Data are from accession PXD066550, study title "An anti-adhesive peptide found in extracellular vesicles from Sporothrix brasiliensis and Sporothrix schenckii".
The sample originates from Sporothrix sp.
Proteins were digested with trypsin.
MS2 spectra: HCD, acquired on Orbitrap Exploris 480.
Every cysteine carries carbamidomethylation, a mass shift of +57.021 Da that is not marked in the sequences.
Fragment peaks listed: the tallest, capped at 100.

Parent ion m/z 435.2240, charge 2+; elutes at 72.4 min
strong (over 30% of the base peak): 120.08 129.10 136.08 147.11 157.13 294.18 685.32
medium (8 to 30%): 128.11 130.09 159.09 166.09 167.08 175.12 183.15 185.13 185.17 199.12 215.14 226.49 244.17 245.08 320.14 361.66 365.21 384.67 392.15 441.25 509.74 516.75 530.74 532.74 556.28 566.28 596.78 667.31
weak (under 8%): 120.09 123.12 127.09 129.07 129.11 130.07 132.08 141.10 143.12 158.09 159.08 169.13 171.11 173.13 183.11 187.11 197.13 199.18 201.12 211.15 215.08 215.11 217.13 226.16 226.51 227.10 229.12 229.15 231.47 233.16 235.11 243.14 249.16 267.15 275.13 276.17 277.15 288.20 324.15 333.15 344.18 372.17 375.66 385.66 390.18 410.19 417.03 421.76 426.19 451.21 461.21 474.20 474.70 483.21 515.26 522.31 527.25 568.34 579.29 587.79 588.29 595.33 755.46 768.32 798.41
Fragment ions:
ion	m/z
imm(F)	120.08
y1-H2O	129.10
y1-NH3	130.09
y1	147.11
a2	157.13
b2	185.13
y2-H2O	276.17
y2-NH3	277.15
y2	294.18
int(EDF)	392.15
y3	441.25
y4	556.28
y5-H2O	667.31
y5	685.32
y6	798.41
Proposed peptide: ALEDFFK
Probability: 99%
Elemental formula: C42H60N8O12
Theoretical neutral mass: 868.4331 Da
Precursor error: +0.4 ppm
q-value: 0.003
Precursor neutral mass: 868.433 Da
Residues whose order the peaks leave open: none